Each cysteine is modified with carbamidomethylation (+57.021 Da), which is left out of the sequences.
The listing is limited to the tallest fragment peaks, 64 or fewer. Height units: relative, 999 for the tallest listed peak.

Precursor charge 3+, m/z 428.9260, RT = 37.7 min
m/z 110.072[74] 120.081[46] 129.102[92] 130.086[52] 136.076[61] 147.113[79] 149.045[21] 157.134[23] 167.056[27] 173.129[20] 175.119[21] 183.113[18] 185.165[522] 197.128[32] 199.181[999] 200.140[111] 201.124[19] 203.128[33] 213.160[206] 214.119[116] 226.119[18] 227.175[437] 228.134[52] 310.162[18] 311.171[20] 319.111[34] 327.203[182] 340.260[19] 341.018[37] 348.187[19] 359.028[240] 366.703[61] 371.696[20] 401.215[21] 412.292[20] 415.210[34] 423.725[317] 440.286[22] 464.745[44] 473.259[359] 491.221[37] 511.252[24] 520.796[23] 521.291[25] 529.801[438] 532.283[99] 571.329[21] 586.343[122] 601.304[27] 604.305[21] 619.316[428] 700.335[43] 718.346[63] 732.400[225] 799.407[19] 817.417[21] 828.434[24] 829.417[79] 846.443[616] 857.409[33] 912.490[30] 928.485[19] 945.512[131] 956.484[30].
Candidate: LLLVNLSGRGDK
Conf.: very high
Other possibilities: none
Chemical formula: C56H101N17O17
Mass error: +0.0 ppm
Bonds covered: 8 of 11
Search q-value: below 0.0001
Species: Cupriavidus necator
Neutral mass: 1283.756 Da
Residues the ladder does not order: G8-D11
Assigned peaks:
m/z 110.072[74] [unassigned] 120.081[46] [unassigned] 129.102[92] [y1-H2O] 130.086[52] [y1-NH3] 136.076[61] [unassigned] 147.113[79] [y1] 149.045[21] [unassigned] 157.134[23] [unassigned] 167.056[27] [unassigned] 173.129[20] [internal-LS-CO] 175.119[21] [unassigned] 183.113[18] [internal-LS-H2O] 185.165[522] [internal-LV-CO] 197.128[32] [unassigned] 199.181[999] [a2] 200.140[111] [internal-NL-CO] 201.124[19] [internal-LS] 203.128[33] [unassigned] 213.160[206] [internal-LV] 214.119[116] [internal-VN] 226.119[18] [unassigned] 227.175[437] [b2] 228.134[52] [internal-NL] 310.162[18] [y6++] 311.171[20] [unassigned] 319.111[34] [unassigned] 327.203[182] [internal-LVN] 340.260[19] [b3] 341.018[37] [unassigned] 348.187[19] [unassigned] 359.028[240] [unassigned] 366.703[61] [y7++] 371.696[20] [unassigned] 401.215[21] [unassigned] 412.292[20] [unassigned] 415.210[34] [y8-NH3++] 423.725[317] [y8++] 440.286[22] [internal-LLVN] 464.745[44] [y9-NH3++] 473.259[359] [y9++] 491.221[37] [unassigned] 511.252[24] [unassigned] 520.796[23] [y10-H2O++] 521.291[25] [y10-NH3++] 529.801[438] [y10++] 532.283[99] [y5] 571.329[21] [unassigned] 586.343[122] [y11++] 601.304[27] [y6-H2O] 604.305[21] [unassigned] 619.316[428] [y6] 700.335[43] [unassigned] 718.346[63] [unassigned] 732.400[225] [y7] 799.407[19] [unassigned] 817.417[21] [unassigned] 828.434[24] [y8-H2O] 829.417[79] [y8-NH3] 846.443[616] [y8] 857.409[33] [unassigned] 912.490[30] [unassigned] 928.485[19] [y9-NH3] 945.512[131] [y9] 956.484[30] [unassigned].

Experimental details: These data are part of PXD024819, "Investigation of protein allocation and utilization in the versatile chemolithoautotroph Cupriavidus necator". The origin of the sample is Cupriavidus necator H16. Experimental condition: strain: H16 (DSM 428); genome: GCA_000009285.2; material: whole cells; setting: chemostat steady state; medium: minimal medium, ammonium limitation (fructose carbon source); dilution rate: 0.20 per hour. The protease used was trypsin. The instrument in this experiment was Q Exactive HF; ions were fragmented by HCD.